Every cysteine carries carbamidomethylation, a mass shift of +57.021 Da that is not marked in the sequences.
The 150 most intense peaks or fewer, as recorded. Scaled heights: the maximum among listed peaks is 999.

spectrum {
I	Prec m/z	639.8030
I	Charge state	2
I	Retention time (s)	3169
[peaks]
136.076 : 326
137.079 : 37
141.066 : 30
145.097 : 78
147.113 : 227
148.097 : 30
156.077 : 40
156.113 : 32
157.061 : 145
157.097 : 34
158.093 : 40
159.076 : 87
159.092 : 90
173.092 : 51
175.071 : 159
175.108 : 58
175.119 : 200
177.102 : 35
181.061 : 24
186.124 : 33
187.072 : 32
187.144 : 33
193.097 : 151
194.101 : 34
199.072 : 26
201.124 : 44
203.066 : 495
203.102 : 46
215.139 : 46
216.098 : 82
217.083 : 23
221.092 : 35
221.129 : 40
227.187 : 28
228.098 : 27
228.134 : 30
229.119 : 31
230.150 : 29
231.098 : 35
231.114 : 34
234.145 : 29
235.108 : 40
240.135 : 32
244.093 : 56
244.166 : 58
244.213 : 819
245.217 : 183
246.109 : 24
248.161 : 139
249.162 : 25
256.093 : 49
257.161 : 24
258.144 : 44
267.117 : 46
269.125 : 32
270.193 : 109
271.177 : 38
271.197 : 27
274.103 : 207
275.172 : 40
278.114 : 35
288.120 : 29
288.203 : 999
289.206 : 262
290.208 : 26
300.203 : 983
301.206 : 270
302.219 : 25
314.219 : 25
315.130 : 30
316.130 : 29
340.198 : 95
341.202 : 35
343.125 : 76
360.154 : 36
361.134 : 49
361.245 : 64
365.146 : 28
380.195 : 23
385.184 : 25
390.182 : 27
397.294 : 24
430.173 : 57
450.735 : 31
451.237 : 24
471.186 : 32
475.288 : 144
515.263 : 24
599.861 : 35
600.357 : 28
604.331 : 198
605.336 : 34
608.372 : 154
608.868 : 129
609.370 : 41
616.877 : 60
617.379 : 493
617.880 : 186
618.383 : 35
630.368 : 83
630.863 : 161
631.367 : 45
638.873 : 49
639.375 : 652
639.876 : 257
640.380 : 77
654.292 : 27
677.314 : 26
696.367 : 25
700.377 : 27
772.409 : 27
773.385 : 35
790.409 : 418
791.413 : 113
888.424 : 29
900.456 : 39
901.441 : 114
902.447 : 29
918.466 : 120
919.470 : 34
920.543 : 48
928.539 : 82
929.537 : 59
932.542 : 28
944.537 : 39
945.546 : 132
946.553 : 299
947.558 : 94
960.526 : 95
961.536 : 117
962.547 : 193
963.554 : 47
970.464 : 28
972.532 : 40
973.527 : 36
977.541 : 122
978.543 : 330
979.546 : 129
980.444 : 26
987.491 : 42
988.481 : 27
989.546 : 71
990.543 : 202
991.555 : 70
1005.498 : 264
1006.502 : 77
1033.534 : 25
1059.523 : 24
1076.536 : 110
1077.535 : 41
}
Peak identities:
mz,ion
147.113,y1 +K
248.161,y2 +T
361.245,y3 +L
475.288,y4 +N
604.331,y5 +E
790.409,y6 +W
918.466,y7 +Q
1005.498,y8 +S
1076.536,y9 +A
203.066,b2 +SD
274.103,b3 +A
361.134,b4 +S
230.150,y2-H2O
773.385,y6-NH3
900.456,y7-H2O
901.441,y7-NH3
450.735,y7-H2O 2+
987.491,y8-H2O
988.481,y8-NH3
256.093,b3-H2O
343.125,b4-H2O
471.186,b5-H2O
175.071,a2
246.109,a3
430.173,int WEN
159.092,imm W
249.162,y2 M+1
451.237,y7-H2O 2+ M+1
605.336,y5 M+1
791.413,y6 M+1
902.447,y7-NH3 M+1
919.470,y7 M+1
1006.502,y8 M+1
1077.535,y9 M+1
Leading candidate: SDASQWENLTK, 99%
Theoretical neutral mass: 1277.5888 Da | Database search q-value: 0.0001 | From protein: Chaperone binding protein (EHI_117820, C4LYW6) | Species: Entamoeba histolytica | Residues whose order the peaks leave open: S1-D2

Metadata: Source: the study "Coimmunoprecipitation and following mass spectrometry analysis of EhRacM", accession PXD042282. Organism: Entamoeba histolytica HM-1:IMSS. The sample: strain: HM-1:IMSS; material: trophozoites; genotype: empty vector (pEhEx-HA mock); treatment: DSP crosslinking; medium: BIS medium; extract: anti-HA co-immunoprecipitation eluate. The digesting enzyme was trypsin. Spectrometer: Orbitrap Fusion Lumos.